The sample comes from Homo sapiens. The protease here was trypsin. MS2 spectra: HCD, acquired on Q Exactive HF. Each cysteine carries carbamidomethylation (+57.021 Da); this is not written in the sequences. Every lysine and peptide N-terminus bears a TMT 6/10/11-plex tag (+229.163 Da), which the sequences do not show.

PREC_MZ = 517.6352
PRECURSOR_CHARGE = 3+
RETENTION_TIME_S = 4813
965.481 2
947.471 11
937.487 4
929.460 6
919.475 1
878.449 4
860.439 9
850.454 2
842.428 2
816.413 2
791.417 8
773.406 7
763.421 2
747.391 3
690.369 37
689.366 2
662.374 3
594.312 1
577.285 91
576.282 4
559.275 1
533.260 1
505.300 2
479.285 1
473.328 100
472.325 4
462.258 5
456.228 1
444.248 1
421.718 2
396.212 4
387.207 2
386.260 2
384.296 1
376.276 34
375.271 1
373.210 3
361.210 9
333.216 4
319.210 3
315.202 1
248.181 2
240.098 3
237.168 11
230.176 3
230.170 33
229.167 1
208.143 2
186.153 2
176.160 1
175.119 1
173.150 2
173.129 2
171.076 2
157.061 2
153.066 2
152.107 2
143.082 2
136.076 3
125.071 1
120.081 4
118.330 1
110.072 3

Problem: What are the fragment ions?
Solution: [(230.170, "cleaved tag"), (237.168, "y2++"), (333.216, "a1+"), (361.210, "b1+"), (376.276, "y1+"), (444.248, "b2-H2O+"), (462.258, "b2+"), (473.328, "y2+"), (559.275, "b3-H2O+"), (577.285, "b3+"), (662.374, "a4+"), (690.369, "b4+"), (763.421, "a5+"), (773.406, "b5-H2O+"), (791.417, "b5+"), (850.454, "a6+"), (860.439, "b6-H2O+"), (878.449, "b6+"), (937.487, "a7+"), (947.471, "b7-H2O+"), (965.481, "b7+")]

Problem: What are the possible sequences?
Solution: MTDLTSSIPK (99%)

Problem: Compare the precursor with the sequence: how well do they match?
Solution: The theoretical value, m/z 517.6337, yields a relative error of +3.0 ppm.

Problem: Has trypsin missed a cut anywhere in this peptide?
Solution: None present.

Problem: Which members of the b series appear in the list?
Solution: b1, b2, b3, b4, b5, b6 and b7.